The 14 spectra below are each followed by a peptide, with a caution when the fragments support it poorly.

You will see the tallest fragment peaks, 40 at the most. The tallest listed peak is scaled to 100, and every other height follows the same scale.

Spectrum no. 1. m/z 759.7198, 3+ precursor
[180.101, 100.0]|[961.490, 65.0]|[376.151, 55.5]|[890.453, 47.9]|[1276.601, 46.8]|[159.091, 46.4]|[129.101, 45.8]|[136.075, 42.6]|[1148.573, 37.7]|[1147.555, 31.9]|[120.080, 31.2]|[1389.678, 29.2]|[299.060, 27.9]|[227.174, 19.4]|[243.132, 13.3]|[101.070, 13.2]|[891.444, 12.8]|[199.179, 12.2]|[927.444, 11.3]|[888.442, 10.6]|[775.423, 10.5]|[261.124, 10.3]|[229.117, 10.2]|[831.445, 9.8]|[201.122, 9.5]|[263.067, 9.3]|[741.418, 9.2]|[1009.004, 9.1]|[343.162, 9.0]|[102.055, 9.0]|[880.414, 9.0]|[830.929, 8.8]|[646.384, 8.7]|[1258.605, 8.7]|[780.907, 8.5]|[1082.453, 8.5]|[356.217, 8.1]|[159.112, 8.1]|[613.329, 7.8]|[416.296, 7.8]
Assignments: 416.30 -> y_3, 646.38 -> y_5, 775.42 -> y_6, 890.45 -> y_7, 961.49 -> y_8, 1147.56 -> y_9, 1276.60 -> y_10, 1389.68 -> y_11, 830.93 -> y_14(2+), 1009.00 -> y_17(2+), 261.12 -> b_2, 376.15 -> b_3, 888.44 -> b_8, 129.10 -> y_1-H2O, 1258.61 -> y_10-H2O, 199.18 -> LI-CO internal, 201.12 -> DL-CO internal, 227.17 -> LI internal, 229.12 -> DL internal, 243.13 -> IE internal, 263.07 -> M(ox)D internal, 356.22 -> LIE internal, 101.07 -> immonium Q, 102.06 -> immonium E, 159.09 -> immonium W
Rank 1: LM(ox)DLQTGLIEWADETEIRK
Reliability: 0.99
Protein match: Penicillin-binding protein activator LpoB (VC_1894, Q9KQV4)

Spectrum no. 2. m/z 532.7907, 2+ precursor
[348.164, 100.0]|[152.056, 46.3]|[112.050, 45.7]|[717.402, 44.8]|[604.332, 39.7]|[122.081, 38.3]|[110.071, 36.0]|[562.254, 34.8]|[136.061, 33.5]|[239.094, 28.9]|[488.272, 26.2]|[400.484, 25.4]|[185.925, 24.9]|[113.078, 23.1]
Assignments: 604.33 -> y_6, 717.40 -> y_7, 348.16 -> b_3, 110.07 -> immonium H
Rank 1: (pyro)-QVHITGVAEK
Reliability: 0.60
Not ruled out: anything else (0.40)

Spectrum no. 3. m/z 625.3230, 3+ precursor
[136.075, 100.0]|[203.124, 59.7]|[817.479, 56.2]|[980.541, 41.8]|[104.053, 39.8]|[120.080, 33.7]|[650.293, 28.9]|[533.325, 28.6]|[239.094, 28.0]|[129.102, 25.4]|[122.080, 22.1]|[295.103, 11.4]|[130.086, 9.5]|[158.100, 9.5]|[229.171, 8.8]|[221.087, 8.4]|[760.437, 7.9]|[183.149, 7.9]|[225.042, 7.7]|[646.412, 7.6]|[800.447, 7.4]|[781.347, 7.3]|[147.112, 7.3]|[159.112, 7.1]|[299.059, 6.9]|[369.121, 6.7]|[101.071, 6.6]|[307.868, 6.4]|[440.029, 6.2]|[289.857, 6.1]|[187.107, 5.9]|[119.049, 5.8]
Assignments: 147.11 -> y_1, 533.33 -> y_5, 646.41 -> y_6, 817.48 -> y_8, 980.54 -> y_9, 650.29 -> b_6, 781.35 -> b_7, 129.10 -> y_1-H2O, 130.09 -> y_1-NH3, 800.45 -> y_8-NH3, 203.12 -> a_2, 101.07 -> immonium Q, 104.05 -> immonium M, 136.08 -> immonium Y
Rank 1: MVGAQYMLYGNLSSIVK
Reliability: 0.90
Protein match: Penicillin-binding protein activator LpoB (VC_1894, Q9KQV4)

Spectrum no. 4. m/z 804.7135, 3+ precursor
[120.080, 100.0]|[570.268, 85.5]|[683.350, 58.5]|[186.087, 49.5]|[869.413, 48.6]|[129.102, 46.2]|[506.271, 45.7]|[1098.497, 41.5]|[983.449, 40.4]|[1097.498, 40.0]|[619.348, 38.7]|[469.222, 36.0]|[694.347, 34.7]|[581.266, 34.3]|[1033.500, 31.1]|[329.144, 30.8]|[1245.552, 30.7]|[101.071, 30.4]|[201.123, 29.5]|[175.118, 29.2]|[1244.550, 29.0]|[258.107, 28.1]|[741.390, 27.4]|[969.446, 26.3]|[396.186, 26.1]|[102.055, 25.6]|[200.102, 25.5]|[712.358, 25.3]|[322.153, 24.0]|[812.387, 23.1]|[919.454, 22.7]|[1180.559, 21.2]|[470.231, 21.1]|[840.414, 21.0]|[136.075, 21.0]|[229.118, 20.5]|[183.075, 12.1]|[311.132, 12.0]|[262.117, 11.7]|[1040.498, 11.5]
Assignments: 175.12 -> y_1, 322.15 -> y_2, 469.22 -> y_3, 570.27 -> y_4, 683.35 -> y_5, 812.39 -> y_6, 869.41 -> y_7, 983.45 -> y_8, 1097.50 -> y_9, 1244.55 -> y_10, 229.12 -> b_2, 712.36 -> b_7, 840.41 -> b_8, 969.45 -> b_9, 1040.50 -> b_10, 506.27 -> y_4-CH4SO, 919.45 -> y_8-CH4SO, 1033.50 -> y_9-CH4SO, 396.19 -> b_4-H2O, 581.27 -> b_6-H2O, 694.35 -> b_7-H2O, 102.06 -> a_1, 201.12 -> a_2, 186.09 -> GQ internal, 200.10 -> AQ internal, 258.11 -> QE internal, 262.12 -> FN internal, 311.13 -> QEA-H2O internal, 329.14 -> QEA internal, 101.07 -> immonium Q, 120.08 -> immonium F, 1098.50 -> y_9+i, 1245.55 -> y_10+i
Rank 1: EVGQGQIQEAQFNNGEITFM(ox)R
Reliability: 0.99
Protein match: ATP-dependent zinc metalloprotease FtsH (ftsH, Q9KU86)

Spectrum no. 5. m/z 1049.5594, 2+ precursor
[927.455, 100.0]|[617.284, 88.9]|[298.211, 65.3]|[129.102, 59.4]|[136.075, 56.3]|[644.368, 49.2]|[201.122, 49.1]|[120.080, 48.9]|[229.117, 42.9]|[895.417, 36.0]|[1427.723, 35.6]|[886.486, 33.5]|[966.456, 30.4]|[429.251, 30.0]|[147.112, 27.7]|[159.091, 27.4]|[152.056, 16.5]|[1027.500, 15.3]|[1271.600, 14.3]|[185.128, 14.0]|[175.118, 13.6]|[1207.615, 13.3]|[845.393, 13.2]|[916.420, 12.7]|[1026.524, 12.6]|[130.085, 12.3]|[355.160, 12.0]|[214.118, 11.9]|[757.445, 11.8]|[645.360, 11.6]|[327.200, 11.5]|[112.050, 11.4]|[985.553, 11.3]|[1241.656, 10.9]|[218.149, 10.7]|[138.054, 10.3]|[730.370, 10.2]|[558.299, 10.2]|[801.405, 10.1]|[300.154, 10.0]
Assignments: 147.11 -> y_1, 218.15 -> y_2, 644.37 -> y_6, 757.45 -> y_7, 886.49 -> y_8, 985.55 -> y_9, 1241.66 -> y_11, 1427.72 -> y_13, 185.13 -> b_2, 298.21 -> b_3, 429.25 -> b_4, 129.10 -> y_1-H2O, 130.09 -> y_1-NH3, 201.12 -> y_2-NH3, 300.15 -> LEG internal
Rank 1: ALLMLEGEQQVEIAQQVAK
Reliability: 0.90
Protein match: Probable chromosome-partitioning protein ParB (parB, Q9KNG7)

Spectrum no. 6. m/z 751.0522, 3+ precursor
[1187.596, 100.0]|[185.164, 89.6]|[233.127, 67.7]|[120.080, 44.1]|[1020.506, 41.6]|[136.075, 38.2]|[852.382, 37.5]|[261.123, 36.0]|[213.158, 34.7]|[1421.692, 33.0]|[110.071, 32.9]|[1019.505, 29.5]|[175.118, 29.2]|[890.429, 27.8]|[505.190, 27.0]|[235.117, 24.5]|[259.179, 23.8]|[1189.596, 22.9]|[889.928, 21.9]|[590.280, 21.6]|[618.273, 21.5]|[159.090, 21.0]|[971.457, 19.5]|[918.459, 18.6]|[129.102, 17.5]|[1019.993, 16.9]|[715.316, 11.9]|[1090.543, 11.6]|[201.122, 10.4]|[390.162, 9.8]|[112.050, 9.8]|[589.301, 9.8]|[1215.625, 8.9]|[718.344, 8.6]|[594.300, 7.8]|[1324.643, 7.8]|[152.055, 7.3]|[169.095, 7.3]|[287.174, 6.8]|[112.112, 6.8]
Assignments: 175.12 -> y_1, 589.30 -> y_4, 718.34 -> y_5, 918.46 -> y_7, 1019.51 -> y_8, 1090.54 -> y_9, 1187.60 -> y_10, 594.30 -> y_10(2+), 1324.64 -> y_11, 1421.69 -> y_12, 889.93 -> y_15(2+), 971.46 -> y_16(2+), 1019.99 -> y_17(2+), 213.16 -> b_2, 185.16 -> a_2, 169.10 -> PA internal, 201.12 -> SL internal, 233.13 -> PY-CO internal, 235.12 -> PH internal, 261.12 -> PY internal, 390.16 -> PYE internal, 505.19 -> PYED internal, 618.27 -> PYEDL internal, 110.07 -> immonium H, 136.08 -> immonium Y, 159.09 -> immonium W, 890.43 -> y_15(2+)+i
Rank 1: LVPYEDLPHPATSLEWLDR
Reliability: 0.99
Protein match: Ribosomal RNA small subunit methyltransferase A (rsmA, Q9KUS2)

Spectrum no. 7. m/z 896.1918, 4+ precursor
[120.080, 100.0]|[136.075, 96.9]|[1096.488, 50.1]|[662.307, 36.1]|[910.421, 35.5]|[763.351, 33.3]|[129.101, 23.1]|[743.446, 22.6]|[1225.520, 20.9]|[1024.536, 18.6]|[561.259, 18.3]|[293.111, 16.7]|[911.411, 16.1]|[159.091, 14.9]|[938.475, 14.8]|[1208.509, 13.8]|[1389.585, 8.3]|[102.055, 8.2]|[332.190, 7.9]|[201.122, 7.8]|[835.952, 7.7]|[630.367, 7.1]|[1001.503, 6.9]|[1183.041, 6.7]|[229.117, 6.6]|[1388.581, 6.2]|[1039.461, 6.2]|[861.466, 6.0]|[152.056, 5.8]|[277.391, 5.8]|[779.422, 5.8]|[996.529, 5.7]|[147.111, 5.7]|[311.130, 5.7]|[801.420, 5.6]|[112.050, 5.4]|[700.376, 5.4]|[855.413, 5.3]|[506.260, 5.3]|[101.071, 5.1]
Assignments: 147.11 -> y_1, 332.19 -> y_3, 561.26 -> y_5, 662.31 -> y_6, 763.35 -> y_7, 910.42 -> y_8, 1039.46 -> y_9, 1096.49 -> y_10, 1225.52 -> y_11, 1388.58 -> y_12, 630.37 -> b_5, 743.45 -> b_6, 779.42 -> b_14(2+), 835.95 -> b_15(2+), 129.10 -> y_1-H2O, 1208.51 -> y_11-NH3, 120.08 -> b_2-NH3(2+), 201.12 -> SL internal, 293.11 -> YE internal, 101.07 -> immonium Q, 102.06 -> immonium E, 136.08 -> immonium Y, 1389.59 -> y_12+i
Rank 1: VRLNFLGKAEINDSLYGVGFYEGEFTTNDQGK
Reliability: 0.90
Protein match: Outer membrane protein U (ompU, P0C6Q6)

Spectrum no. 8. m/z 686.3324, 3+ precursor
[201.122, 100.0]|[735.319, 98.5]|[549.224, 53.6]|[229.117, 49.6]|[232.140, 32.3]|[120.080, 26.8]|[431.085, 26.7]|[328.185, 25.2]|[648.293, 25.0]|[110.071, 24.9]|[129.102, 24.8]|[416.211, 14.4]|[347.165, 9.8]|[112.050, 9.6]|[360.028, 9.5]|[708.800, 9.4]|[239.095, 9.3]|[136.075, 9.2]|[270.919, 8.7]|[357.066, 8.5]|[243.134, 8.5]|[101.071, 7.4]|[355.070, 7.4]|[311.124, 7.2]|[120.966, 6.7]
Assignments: 232.14 -> y_2, 347.17 -> y_3, 549.22 -> y_5, 648.29 -> y_6, 735.32 -> y_7, 708.80 -> y_13(2+), 229.12 -> b_2, 328.19 -> b_3, 201.12 -> a_2, 110.07 -> immonium H
Rank 1: DIVVTIHEDNSVSVSDDGR
Reliability: 0.90
Protein match: DNA gyrase subunit B (gyrB, Q9KVX3)

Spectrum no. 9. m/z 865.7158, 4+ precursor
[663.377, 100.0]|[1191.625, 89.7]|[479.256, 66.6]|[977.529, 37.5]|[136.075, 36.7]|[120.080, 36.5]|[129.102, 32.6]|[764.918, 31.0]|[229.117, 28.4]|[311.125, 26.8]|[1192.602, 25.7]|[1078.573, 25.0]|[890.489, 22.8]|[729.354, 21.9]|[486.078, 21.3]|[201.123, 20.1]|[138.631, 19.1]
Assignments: 479.26 -> y_4, 663.38 -> y_6, 890.49 -> y_8, 977.53 -> y_9, 1191.63 -> y_11, 764.92 -> b_15(2+), 1192.60 -> b_23(2+), 129.10 -> y_1-H2O, 201.12 -> y_2-NH3, 229.12 -> VE internal, 120.08 -> immonium F
Rank 1: KHQKPVPAMGVQGGIVEQEAAIDVSNIAIFNAK
Reliability: 0.60
Not ruled out: anything else (0.40)

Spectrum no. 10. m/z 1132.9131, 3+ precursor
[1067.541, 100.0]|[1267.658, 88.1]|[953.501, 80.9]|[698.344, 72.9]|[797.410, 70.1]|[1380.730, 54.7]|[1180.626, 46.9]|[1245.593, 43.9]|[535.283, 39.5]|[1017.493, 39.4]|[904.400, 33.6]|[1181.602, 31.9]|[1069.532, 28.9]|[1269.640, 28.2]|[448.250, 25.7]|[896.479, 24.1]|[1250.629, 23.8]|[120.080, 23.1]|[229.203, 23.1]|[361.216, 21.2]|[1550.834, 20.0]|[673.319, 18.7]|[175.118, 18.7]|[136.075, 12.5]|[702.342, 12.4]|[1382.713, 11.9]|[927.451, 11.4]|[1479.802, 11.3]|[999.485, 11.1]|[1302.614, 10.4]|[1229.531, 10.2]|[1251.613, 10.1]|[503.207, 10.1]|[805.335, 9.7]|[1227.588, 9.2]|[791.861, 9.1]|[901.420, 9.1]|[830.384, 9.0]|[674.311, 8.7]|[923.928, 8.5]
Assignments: 175.12 -> y_1, 361.22 -> y_3, 448.25 -> y_4, 535.28 -> y_5, 698.34 -> y_6, 797.41 -> y_7, 896.48 -> y_8, 953.50 -> y_9, 1067.54 -> y_10, 1180.63 -> y_11, 1267.66 -> y_12, 1380.73 -> y_13, 1479.80 -> y_14, 1550.83 -> y_15, 805.34 -> b_8, 904.40 -> b_9, 1017.49 -> b_10, 1245.59 -> b_12, 1302.61 -> b_13, 1250.63 -> y_12-NH3, 1181.60 -> y_24-H2O(2+), 999.49 -> b_10-H2O, 1227.59 -> b_12-H2O, 136.08 -> immonium Y
Rank 1: VSEPTGSM(ox)VIDIGGGTTEVAVISLNGVVYSSSVR
Reliability: 0.99
Protein match: Cell shape-determining protein MreB (mreB, H9L4S9)

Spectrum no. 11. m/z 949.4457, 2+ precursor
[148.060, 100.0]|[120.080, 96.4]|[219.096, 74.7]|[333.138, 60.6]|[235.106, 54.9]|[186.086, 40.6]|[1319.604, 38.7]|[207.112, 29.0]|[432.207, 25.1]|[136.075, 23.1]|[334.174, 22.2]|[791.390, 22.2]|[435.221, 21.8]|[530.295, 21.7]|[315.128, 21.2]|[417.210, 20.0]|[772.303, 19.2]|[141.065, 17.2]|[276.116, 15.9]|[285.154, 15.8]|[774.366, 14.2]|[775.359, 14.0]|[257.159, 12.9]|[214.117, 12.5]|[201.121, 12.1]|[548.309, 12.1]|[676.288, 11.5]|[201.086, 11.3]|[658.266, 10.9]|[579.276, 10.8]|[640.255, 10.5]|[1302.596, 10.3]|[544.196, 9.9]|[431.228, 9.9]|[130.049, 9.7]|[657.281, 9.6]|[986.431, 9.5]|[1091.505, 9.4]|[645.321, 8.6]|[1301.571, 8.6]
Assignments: 148.06 -> y_1, 219.10 -> y_2, 276.12 -> y_3, 333.14 -> y_4, 432.21 -> y_5, 579.28 -> y_6, 235.11 -> b_2, 334.17 -> b_3, 435.22 -> b_4, 548.31 -> b_5, 791.39 -> b_7, 1319.60 -> b_12, 130.05 -> y_1-H2O, 201.09 -> y_2-H2O, 315.13 -> y_4-H2O, 676.29 -> y_7-H2O, 417.21 -> b_4-H2O, 530.30 -> b_5-H2O, 645.32 -> b_6-NH3, 774.37 -> b_7-NH3, 207.11 -> a_2, 186.09 -> GQ internal, 201.12 -> VT internal, 214.12 -> VGG internal, 285.15 -> VGGA internal, 120.08 -> immonium F, 136.08 -> immonium Y
Rank 1: AYVTLNEGQDLDFVGGAE
Reliability: 0.99
Protein match: Large ribosomal subunit protein uL23 (rplW, Q9KNY6)

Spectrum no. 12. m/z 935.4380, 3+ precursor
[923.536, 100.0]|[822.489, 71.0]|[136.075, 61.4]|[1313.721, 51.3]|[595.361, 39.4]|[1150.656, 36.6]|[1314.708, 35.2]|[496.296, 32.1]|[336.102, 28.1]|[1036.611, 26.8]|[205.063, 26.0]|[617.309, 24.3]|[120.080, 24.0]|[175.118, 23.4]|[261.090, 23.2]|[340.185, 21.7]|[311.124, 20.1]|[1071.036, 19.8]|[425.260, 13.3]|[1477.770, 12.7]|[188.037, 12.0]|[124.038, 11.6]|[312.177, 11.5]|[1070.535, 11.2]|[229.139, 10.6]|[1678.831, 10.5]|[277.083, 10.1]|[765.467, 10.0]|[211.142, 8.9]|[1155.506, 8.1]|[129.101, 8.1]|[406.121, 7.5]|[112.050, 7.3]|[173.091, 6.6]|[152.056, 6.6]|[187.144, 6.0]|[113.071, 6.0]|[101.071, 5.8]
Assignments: 175.12 -> y_1, 312.18 -> y_2, 425.26 -> y_3, 496.30 -> y_4, 595.36 -> y_5, 765.47 -> y_7, 822.49 -> y_8, 923.54 -> y_9, 1036.61 -> y_10, 1150.66 -> y_11, 1313.72 -> y_12, 1070.54 -> y_19(2+), 205.06 -> b_2, 336.10 -> b_3, 261.09 -> ME internal, 101.07 -> immonium Q, 120.08 -> immonium F, 136.08 -> immonium Y, 1071.04 -> y_19(2+)+i
Rank 1: GM(ox)MEEAGFEQTTYYNLTGGIVALHR
Reliability: 0.98
Protein match: Ubiquinone/menaquinone biosynthesis C-methyltransferase UbiE (ubiE, Q9KVQ6)

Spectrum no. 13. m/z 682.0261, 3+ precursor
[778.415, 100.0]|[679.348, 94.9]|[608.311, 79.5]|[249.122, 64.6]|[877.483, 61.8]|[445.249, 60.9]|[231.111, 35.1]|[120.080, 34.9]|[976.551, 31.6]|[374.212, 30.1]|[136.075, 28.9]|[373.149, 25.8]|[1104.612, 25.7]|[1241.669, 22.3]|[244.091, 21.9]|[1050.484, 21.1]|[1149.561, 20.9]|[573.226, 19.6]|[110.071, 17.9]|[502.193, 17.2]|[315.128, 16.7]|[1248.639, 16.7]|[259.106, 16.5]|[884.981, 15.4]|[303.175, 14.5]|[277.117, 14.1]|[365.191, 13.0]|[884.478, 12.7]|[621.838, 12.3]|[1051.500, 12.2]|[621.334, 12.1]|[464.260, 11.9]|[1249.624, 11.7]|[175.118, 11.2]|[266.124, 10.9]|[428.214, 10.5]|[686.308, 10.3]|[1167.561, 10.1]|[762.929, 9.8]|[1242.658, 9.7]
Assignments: 175.12 -> y_1, 303.18 -> y_3, 374.21 -> y_4, 445.25 -> y_5, 608.31 -> y_6, 679.35 -> y_7, 778.42 -> y_8, 877.48 -> y_9, 976.55 -> y_10, 1104.61 -> y_11, 1241.67 -> y_12, 621.33 -> y_12(2+), 762.93 -> y_15(2+), 884.48 -> y_17(2+), 277.12 -> b_2, 1167.56 -> b_10, 259.11 -> b_2-H2O, 373.15 -> b_3-H2O, 502.19 -> b_4-H2O, 573.23 -> b_5-H2O, 686.31 -> b_6-H2O, 1050.48 -> b_9-H2O, 1149.56 -> b_10-H2O, 1248.64 -> b_11-H2O, 1249.62 -> b_11-NH3, 249.12 -> a_2, 244.09 -> NE internal, 266.12 -> HQ internal, 315.13 -> NEA internal, 365.19 -> VHQ internal, 428.21 -> NEAL internal, 464.26 -> VHQV internal, 110.07 -> immonium H, 120.08 -> immonium F, 136.08 -> immonium Y, 621.84 -> y_12(2+)+i, 884.98 -> y_17(2+)+i
Rank 1: EFNEALVHQVVVAYAAGAR
Reliability: 0.99
Protein match: Large ribosomal subunit protein uL4 (rplD, Q9KNY5)

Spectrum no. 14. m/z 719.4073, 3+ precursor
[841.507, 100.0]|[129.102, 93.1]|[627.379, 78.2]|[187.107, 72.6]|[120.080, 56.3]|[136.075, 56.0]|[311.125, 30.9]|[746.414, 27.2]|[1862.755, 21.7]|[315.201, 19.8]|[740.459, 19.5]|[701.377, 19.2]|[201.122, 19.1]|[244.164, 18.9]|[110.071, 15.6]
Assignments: 244.16 -> y_2, 315.20 -> y_3, 627.38 -> y_6, 740.46 -> y_7, 841.51 -> y_8, 746.41 -> b_7, 129.10 -> y_1-H2O, 201.12 -> VT internal, 136.08 -> immonium Y
Rank 1: VKAQGYVLGNADVTIIAQAPK
Reliability: 0.90
Protein match: 2-C-methyl-D-erythritol 2,4-cyclodiphosphate synthase (ispF, Q9KUJ1)

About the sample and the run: Sample species: Vibrio cholerae O1 biovar El Tor str. N16961. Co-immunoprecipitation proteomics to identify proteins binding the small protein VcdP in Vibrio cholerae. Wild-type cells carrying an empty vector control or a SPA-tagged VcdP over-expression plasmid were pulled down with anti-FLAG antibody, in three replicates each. The sample: material: cell lysate immunoprecipitate; genotype: wild type with empty vector control; treatment: anti-FLAG pull-down; medium: LB; time: mid-log phase. The digestion used trypsin. Spectra were recorded on Q Exactive Plus using HCD fragmentation.